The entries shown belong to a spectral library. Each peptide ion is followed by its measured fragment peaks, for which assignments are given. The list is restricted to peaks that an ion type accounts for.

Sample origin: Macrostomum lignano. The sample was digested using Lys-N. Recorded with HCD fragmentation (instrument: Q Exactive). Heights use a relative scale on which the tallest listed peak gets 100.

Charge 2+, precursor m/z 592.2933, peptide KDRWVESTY
102.056/17 Imm-E,
136.076/75 Imm-Y,
159.092/10 Imm-W,
161.092/15 int ST-CO,
171.077/9 int ST-H2O,
182.082/100 y1+,
189.087/28 int ST,
226.119/5 b2-H2O+,
244.130/5 b2+,
265.119/14 y2-H2O+,
283.129/48 y2+,
343.193/6 b5++,
352.150/5 y3-H2O+,
399.201/7 b6-NH3++,
400.231/10 b3+,
407.715/14 b6++,
442.225/7 b7-H2O++,
442.719/5 b7-NH3++,
451.230/14 b7++,
492.749/12 b8-H2O++,
501.755/11 b8++,
569.286/5 b4-NH3+,
586.311/6 b4+,
657.385/14 a5+,
668.353/7 b5-NH3+,
685.380/18 b5+,
786.427/13 a6+,
797.397/7 b6-NH3+,
814.422/41 b6+,
873.459/8 a7+,
883.444/18 b7-H2O+,
901.455/14 b7+,
940.454/8 y7+,
974.507/12 a8+,
984.492/12 b8-H2O+,
1002.503/7 b8+,
1055.481/9 y8+
Conf.: near certain, 99%

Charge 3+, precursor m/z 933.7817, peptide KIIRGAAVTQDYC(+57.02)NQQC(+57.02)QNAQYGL
101.072/13 Imm-Q,
132.102/15 y1+,
133.043/7 Imm-C(cam),
136.076/100 Imm-Y,
171.113/3 y2-H2O+,
186.088/4 int NA,
189.124/29 y2+,
193.098/6 int YG-CO,
200.103/7 int AQ,
221.093/25 int YG,
230.114/4 int TQ,
243.109/5 int NQ,
244.093/3 int QD,
264.135/4 int QY-CO,
275.082/3 int C(+57.02)N,
289.097/8 int QC(+57.02),
292.130/4 int QY,
314.146/7 int QNA,
345.141/7 int TQD,
352.187/21 y3+,
403.139/8 int C(+57.02)NQ,
405.272/9 b8++,
455.796/4 b9++,
462.236/5 y4-H2O+,
474.177/6 int C(+57.02)QNA,
519.826/4 b10++,
531.198/4 int C(+57.02)NQQ,
577.339/11 b11++,
639.432/4 b6+,
658.871/3 b12++,
710.469/7 b7+,
781.543/5 a8+,
795.909/3 b14++,
809.537/15 b8+,
859.939/5 b15++,
910.583/3 b9+,
923.967/6 b16++,
1038.646/4 b10+,
1125.033/4 b19++,
1125.534/5 b19++ 13C,
1153.671/9 b11+,
1160.552/5 b20++,
1216.070/3 b21-NH3++,
1224.580/4 b21++,
1225.081/8 b21++ 13C,
1316.733/3 b12+
Conf.: near certain, 99%